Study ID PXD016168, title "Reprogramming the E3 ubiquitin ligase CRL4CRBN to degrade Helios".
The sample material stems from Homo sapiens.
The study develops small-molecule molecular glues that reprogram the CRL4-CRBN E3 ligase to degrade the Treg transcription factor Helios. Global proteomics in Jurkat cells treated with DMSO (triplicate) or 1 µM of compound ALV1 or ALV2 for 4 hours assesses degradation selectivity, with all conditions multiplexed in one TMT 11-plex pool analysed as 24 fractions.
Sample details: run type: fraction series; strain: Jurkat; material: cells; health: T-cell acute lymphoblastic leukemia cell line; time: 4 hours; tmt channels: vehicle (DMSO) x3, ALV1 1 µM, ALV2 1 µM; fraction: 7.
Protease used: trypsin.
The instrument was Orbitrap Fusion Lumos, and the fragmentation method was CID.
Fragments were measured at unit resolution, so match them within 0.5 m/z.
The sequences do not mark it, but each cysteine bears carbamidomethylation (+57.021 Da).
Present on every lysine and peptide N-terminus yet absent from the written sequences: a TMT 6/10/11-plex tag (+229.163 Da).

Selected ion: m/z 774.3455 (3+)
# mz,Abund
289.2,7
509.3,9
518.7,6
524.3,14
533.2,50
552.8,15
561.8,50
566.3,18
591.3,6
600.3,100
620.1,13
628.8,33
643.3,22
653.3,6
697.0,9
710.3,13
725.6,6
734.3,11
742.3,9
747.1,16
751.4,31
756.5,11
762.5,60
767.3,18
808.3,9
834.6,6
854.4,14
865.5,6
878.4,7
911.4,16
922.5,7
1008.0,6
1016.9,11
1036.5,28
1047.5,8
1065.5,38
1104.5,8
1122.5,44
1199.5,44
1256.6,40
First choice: M(+15.99)GGPYGGGNYGPGGSGGSGGYGGR (very strong, 98%)
Modifications: oxidation on M1
Formula: C94[13C]4H142N29[15N]O34S
Mass error: +0.7 ppm
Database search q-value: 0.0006
Measured neutral mass: 2320.015 Da
Termini: one end was not made by the enzyme
Order taken from the database: M1-Y5, P12-G13, G20-Y21, G22-R24
Labelled peaks:
289.2 → y3
509.3 → y5
518.7 → b9++
524.3 → y13-H2O++
533.2 → y13++
552.8 → y14-H2O++
561.8 → y14++
566.3 → y6
600.3 → b10++
628.8 → b11++
643.3 → y15++
653.3 → y7
697.0 → b13-H2O++
710.3 → y8
725.6 → b14-H2O++
734.3 → b14++
751.4 → b5
767.3 → y9
808.3 → b6
854.4 → y10
865.5 → b7
878.4 → b18++
911.4 → y11
922.5 → b8
1008.0 → b21-H2O++
1016.9 → b21++
1036.5 → b9
1047.5 → y13-H2O
1065.5 → y13
1104.5 → y14-H2O
1122.5 → y14
1199.5 → b10
1256.6 → b11